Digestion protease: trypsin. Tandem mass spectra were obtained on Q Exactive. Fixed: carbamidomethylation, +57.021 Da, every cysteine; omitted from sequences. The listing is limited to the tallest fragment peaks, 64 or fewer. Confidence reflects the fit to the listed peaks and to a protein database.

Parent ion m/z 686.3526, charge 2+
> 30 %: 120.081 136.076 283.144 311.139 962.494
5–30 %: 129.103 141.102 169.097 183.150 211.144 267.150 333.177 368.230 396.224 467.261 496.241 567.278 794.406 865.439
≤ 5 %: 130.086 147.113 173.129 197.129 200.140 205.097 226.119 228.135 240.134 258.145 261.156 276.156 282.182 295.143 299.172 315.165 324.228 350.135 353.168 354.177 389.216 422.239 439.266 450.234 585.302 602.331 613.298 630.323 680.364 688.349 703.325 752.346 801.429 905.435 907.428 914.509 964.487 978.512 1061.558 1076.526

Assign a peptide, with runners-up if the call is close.
FYVPANLAYGEK (prob. 0.99)

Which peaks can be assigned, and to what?
120.081 is imm(F), 129.103 is y1-H2O, 130.086 is y1-NH3, 136.076 is imm(Y), 141.102 is int. PA-CO, 147.113 is y1, 169.097 is int. PA, 197.129 is int. VP, 200.140 is int. NL-CO, 228.135 is int. NL, 258.145 is y2-H2O, 276.156 is y2, 283.144 is a2, 299.172 is int. ANL, 311.139 is b2, 315.165 is y3-H2O, 333.177 is y3, 350.135 is int. YGE, 396.224 is int. PANL, 467.261 is int. PANLA, 496.241 is y4, 567.278 is y5, 630.323 is int. PANLAY, 680.364 is y6, 794.406 is y7, 865.439 is y8, 962.494 is y9, 1061.558 is y10

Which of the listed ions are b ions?
b2.

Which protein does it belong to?
Peptidyl-prolyl cis-trans isomerase (TPE_0172, S5ZXD8, Treponema pedis), residues 259 to 270.